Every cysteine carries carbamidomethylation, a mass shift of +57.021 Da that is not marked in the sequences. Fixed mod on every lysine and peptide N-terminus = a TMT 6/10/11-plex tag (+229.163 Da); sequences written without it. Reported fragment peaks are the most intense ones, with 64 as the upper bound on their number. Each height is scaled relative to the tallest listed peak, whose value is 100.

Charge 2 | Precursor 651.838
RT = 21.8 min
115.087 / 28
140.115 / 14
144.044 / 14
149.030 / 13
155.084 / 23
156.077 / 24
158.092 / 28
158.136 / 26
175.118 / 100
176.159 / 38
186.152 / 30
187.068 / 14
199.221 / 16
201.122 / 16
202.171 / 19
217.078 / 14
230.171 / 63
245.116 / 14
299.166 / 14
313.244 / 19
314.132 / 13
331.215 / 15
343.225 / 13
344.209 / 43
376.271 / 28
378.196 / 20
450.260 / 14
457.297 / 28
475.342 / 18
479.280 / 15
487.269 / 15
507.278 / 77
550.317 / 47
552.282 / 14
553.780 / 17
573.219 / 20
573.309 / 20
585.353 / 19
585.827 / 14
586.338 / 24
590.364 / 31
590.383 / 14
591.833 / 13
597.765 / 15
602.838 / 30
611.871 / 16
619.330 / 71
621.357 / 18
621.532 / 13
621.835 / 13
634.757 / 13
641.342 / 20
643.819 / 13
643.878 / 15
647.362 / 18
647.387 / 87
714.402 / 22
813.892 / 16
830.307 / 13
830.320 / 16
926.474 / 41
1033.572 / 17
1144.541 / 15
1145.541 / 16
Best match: NIEAGPDAMR (confidence 0.98)
Modified residues: only the fixed ones
Chemical formula: C51[13C]4H92N15[15N]O18S
Calculated monoisotopic mass: 1301.6601 Da
Matched intensity: 22%
Cleavages seen: 6 of 9
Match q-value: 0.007
Source protein: BP28CT domain-containing protein (HaLaN_09710, A0A699YX15)
Position in protein: 60-69
Measured neutral mass: 1301.661 Da
Fragment ions:
175.118 → y1
230.171 → cleaved tag
344.209 → b1
926.474 → b7
158.092 → y1-NH3
457.297 → b2
586.338 → b3
714.402 → b5

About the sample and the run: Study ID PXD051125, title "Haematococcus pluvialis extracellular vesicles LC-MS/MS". Experimental condition: organism: Haematococcus pluvialis; material: extracellular vesicles from culture medium; treatment: high light (350 µmol/m2/s) and sodium acetate (45 mM) stress; extract: exosome protein extraction kit, tryptic peptides; method: TMT labelling, HPLC fractionation, LC-MS/MS. Proteins were cut into peptides with trypsin.